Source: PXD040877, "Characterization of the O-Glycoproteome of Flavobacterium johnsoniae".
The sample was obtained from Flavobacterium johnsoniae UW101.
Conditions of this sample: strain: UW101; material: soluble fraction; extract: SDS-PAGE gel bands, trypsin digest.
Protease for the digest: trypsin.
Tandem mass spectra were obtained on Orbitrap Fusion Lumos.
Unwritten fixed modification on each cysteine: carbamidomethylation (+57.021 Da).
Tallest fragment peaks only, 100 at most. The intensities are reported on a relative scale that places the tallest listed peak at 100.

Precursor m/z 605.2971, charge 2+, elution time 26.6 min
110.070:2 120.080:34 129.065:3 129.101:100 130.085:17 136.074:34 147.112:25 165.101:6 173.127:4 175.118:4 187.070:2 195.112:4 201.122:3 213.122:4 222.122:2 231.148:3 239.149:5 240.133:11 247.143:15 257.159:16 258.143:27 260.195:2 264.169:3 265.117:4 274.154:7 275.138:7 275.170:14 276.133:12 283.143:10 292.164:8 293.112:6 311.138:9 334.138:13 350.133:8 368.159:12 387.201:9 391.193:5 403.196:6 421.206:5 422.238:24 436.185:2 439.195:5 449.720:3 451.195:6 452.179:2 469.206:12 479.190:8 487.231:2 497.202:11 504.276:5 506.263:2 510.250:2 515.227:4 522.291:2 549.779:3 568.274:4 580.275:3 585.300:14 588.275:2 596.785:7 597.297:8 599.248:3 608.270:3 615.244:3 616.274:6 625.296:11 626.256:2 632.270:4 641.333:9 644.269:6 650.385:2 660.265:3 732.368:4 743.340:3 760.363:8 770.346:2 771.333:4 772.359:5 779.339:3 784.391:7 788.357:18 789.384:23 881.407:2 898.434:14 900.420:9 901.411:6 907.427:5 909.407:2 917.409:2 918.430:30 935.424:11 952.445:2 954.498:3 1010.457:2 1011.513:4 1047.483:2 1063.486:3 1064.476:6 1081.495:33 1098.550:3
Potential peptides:
* KYEGFYFQK	high
Modified residues: none; Calculated mass: 1208.5866 Da; Mass error: -5.8 ppm; Explained intensity: 74%; Source protein: Peptidoglycan glycosyltransferase (Fjoh_1455, A5FJX5); Location: 132-140; Order not shown by the fragments: none
Peak identities: 147.112 -> y(1) +K; 275.170 -> y(2) +Q; 422.238 -> y(3) +F; 585.300 -> y(4) +Y; 732.368 -> y(5) +F; 789.384 -> y(6) +G; 918.430 -> y(7) +E; 1081.495 -> y(8) +Y; 292.164 -> b(2) +KY; 421.206 -> b(3) +E; 625.296 -> b(5) +GF; 788.357 -> b(6) +Y; 935.424 -> b(7) +F; 1063.486 -> b(8) +Q; 129.101 -> y(1)-H2O; 130.085 -> y(1)-NH3; 257.159 -> y(2)-H2O; 258.143 -> y(2)-NH3; 568.274 -> y(4)-NH3; 772.359 -> y(6)-NH3; 900.420 -> y(7)-H2O; 901.411 -> y(7)-NH3; 1064.476 -> y(8)-NH3; 274.154 -> b(2)-H2O; 275.138 -> b(2)-NH3; 403.196 -> b(3)-H2O; 608.270 -> b(5)-NH3; 770.346 -> b(6)-H2O; 771.333 -> b(6)-NH3; 917.409 -> b(7)-H2O; 264.169 -> a(2); 597.297 -> a(5); 760.363 -> a(6); 907.427 -> a(7); 596.785 -> precursor-NH3 2+; 187.070 -> int(EG); 265.117 -> int(YE-CO); 276.133 -> int(FQ); 283.143 -> int(FY-CO); 293.112 -> int(YE); 311.138 -> int(FY); 334.138 -> int(EGF); 350.133 -> int(YEG); 368.159 -> int(GFY); 439.195 -> int(YFQ); 497.202 -> int(YEGF); 515.227 -> int(GFYF); 120.080 -> Imm-F; 136.074 -> Imm-Y